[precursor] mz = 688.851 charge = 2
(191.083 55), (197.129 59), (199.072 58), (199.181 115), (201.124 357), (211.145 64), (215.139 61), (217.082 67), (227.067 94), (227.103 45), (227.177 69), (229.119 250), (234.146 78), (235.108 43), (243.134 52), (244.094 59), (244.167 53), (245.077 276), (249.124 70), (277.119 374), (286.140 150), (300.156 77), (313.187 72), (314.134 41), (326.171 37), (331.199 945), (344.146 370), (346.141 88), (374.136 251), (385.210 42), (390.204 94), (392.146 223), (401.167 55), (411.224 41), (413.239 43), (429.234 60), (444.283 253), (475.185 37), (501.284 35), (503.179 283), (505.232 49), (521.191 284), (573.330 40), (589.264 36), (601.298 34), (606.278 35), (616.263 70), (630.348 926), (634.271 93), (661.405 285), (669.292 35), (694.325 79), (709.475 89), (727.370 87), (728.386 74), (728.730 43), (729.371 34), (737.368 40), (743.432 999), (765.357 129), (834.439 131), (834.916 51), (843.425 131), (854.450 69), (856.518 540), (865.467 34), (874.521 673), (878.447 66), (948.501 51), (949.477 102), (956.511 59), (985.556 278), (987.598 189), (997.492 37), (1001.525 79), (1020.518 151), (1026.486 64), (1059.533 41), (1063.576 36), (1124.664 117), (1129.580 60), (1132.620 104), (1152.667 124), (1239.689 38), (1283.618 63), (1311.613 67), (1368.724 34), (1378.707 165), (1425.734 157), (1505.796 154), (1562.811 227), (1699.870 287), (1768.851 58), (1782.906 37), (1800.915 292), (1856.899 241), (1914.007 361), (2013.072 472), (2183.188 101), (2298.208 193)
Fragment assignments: y(2) at 234.146, y(3) at 331.199, y(4) at 444.283, y(5) at 573.330, y(6) at 630.348, y(7) at 743.432, y(8) at 856.518, y(9) at 985.556, y(10) at 1132.620, b(2) at 245.077, b(3) at 392.146, b(4) at 521.191, b(5) at 634.271, y(3)-H2O at 313.187, b(2)-H2O at 227.067, b(3)-H2O at 374.136, b(4)-H2O at 503.179, b(5)-H2O at 616.263, a(2) at 217.082, a(5) at 606.278, int(LGE) at 300.156, int(FEI) at 390.204, int(EILG) at 413.239, int(DFEI) at 505.232
Proposed peptide: EDFEILGELPSK
Confidence: 0.99
Mods: none
Formula: C62H97N13O22
Calculated mass: 1375.6871 Da
Cleavages seen: 9 of 11
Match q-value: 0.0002
Protein match: Alanine--tRNA ligase (alaS2, A0ABY3ZA84)
Species: Streptomyces rimosus
Precursor neutral mass: 1375.687 Da
Stretches of unproven order: E1-D2, S11-K12

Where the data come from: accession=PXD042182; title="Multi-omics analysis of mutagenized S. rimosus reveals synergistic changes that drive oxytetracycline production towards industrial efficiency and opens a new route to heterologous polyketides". Taxonomy: Streptomyces rimosus subsp. rimosus. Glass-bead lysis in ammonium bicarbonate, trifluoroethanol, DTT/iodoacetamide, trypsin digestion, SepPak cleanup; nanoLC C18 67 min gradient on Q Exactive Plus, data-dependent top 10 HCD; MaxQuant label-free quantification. Experimental condition: material: cells. Proteins were digested with trypsin. The peak lists were processed by MaxQuant, which moves fragments of known charge to their 1+ m/z.